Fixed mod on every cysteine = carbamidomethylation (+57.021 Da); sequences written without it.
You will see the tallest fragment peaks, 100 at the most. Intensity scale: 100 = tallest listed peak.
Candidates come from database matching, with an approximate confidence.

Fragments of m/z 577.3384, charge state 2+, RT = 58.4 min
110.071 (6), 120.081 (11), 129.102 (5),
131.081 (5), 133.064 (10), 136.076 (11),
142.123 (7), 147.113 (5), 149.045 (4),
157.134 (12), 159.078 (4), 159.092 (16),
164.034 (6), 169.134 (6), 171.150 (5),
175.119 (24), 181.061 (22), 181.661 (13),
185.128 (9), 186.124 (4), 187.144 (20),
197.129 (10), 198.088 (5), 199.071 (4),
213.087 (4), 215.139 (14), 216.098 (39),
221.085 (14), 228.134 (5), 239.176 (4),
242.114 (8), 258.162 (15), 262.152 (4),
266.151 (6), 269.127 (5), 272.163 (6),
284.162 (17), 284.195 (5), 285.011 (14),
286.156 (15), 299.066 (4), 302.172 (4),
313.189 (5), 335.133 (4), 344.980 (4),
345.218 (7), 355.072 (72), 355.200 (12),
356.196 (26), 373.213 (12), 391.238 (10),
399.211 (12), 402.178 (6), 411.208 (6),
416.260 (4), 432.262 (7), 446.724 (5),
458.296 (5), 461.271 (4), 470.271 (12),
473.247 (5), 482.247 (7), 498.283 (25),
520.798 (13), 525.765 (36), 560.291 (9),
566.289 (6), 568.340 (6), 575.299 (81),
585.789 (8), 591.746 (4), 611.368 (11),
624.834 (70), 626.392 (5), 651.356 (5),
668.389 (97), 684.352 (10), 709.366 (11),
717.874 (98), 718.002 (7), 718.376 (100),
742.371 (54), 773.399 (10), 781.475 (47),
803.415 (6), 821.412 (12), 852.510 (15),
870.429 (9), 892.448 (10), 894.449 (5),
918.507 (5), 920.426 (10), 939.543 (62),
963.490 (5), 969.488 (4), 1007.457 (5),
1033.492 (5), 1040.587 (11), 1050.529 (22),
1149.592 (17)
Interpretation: LTSALGIVHSR
Confidence: almost certain
Mods: none | Formula: C50H88N16O15 | Explained intensity: 30% | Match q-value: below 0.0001 | Source protein: Glutamate synthase [NADPH] large chain (gltB, P96218) | Organism: Mycobacterium tuberculosis | Measured neutral mass: 1152.662 Da
Peak assignments: 668.389: y6, 939.543: y9, 781.475: y7, 498.283: y4, 175.119: y1, 187.144: a2, 284.162: b3-H2O, 852.510: y8, 215.139: b2, 520.798: y10++, 470.271: y9++, 399.211: y3, 373.213: b4, 355.200: b4-H2O, 1040.587: y10, 611.368: y5, 391.238: y7++, 197.129: b2-H2O, 110.071: immonium H, 272.163: internal-SAL, 568.340: precursor-H2O++, 651.356: y6-NH3, 302.172: b3, 262.152: y2, 461.271: y9-H2O++

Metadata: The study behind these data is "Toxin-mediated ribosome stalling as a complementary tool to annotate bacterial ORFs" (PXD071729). Derived from Mycobacterium tuberculosis H37Rv. The proteins had been digested by trypsin. Instrument used: Orbitrap Eclipse.